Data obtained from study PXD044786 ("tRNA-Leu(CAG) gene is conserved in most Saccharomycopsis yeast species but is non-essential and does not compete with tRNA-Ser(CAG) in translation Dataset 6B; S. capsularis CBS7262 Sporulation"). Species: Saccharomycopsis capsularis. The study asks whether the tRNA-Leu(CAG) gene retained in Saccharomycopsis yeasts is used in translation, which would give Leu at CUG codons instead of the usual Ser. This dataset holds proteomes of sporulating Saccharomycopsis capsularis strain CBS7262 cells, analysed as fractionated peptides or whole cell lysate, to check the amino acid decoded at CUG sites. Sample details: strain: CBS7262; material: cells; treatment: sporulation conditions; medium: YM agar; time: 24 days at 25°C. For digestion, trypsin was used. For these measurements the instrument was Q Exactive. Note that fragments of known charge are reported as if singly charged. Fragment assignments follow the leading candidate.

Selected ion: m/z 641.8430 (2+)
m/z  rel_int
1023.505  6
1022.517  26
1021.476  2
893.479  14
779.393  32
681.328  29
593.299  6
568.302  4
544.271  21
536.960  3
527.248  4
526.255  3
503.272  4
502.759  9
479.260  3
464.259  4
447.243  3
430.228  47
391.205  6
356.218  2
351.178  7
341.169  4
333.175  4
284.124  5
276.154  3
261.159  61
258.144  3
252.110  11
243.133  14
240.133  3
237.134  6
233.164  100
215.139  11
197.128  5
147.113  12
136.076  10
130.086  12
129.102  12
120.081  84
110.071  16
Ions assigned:
- y1 +K, 147.113
- y2 +E, 276.154
- y3 +G, 333.175
- y4 +P, 430.228
- y5 +N, 544.271
- y6 +H, 681.328
- y6^2+, 341.169
- y8 +IV, 893.479
- y8^2+, 447.243
- y9 +E, 1022.517
- y10^2+ +L, 568.302
- b2 +FL, 261.159
- y1-H2O, 129.102
- y1-NH3, 130.086
- y2-H2O, 258.144
- y5-H2O, 526.255
- y5-NH3, 527.248
- y9-H2O^2+, 502.759
- a2, 233.164
- int(LE-CO), 215.139
- int(VH), 237.134
- int(LE), 243.133
- int(HN), 252.110
- int(PGE), 284.124
- int(VHN), 351.178
- int(LEI), 356.218
- int(IVHN), 464.259
- int(EIVH), 479.260
- imm. H, 110.071
- imm. F, 120.081
Ranked matches:
1. FLEIVHNPGEK - secure
Mods: none
Chemical formula: C59H91N15O17
Calculated mass: 1281.6717 Da
Matched intensity: 87%
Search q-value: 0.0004
Source protein: Uncharacterized protein (DASC09_019580, A0AAV5QKG7)
Location: 169-179
Neutral mass: 1281.671 Da
Stretches of unproven order: I4-V5